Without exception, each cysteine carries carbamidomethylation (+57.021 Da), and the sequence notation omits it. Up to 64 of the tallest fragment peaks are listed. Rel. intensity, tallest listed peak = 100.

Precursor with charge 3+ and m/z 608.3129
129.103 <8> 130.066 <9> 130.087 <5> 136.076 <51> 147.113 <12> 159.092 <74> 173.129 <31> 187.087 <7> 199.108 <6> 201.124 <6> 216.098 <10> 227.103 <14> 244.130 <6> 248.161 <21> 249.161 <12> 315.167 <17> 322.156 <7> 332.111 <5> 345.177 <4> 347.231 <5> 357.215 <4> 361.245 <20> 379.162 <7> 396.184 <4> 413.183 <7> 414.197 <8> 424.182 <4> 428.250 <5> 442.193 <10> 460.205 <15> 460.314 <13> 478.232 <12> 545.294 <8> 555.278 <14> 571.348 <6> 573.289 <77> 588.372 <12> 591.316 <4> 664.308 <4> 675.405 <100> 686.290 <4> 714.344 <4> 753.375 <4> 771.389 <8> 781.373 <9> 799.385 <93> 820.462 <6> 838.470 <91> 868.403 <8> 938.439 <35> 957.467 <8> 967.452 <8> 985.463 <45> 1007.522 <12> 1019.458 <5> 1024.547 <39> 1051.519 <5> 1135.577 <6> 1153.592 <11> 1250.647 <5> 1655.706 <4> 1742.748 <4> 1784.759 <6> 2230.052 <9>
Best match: KDTDLPEWYSQVITK
Confidence: 99%
Theoretical neutral mass: 1821.9149 Da
Matched intensity: 82%
Backbone bonds with an ion: 13 of 14
Stretches of unproven order: K1-D2
Peak annotations: y6 675.405, b7 799.385, y7 838.470, b5 573.289, Imm-W 159.092, Imm-Y 136.076, b8 985.463, y8 1024.547, y2 248.161, y3 361.245, int. SQV 315.167, b4 460.205, b2-NH3 227.103, b5-H2O 555.278, y4 460.314, y5 588.372, y1 147.113, int. YSQV 478.232, y8-NH3 1007.522, y9 1153.592, b4-H2O 442.193, int. SQ 216.098, b7-H2O 781.373, a7 771.389, a5 545.294, y1-H2O 129.103, b8-H2O 967.452, a8 957.467, int. PEW 413.183, int. YSQ 379.162, b2 244.130, y9-H2O 1135.577, y5-NH3 571.348, y7-H2O 820.462, int. DTD 332.111, int. SQVI 428.250, y10 1250.647, y1-NH3 130.087, b3 345.177

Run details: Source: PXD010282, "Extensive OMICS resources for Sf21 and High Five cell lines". Organisms in this study: Spodoptera frugiperda and Trichoplusia ni. The sample: strain: High Five; material: cells; extract: tryptic peptides, high pH reversed-phase prefractionated; method: MaxQuant Andromeda peak list, HCD FTMS. Enzymatic digestion was performed using trypsin. Fragments with a clear isotope pattern were recalculated as singly charged ions.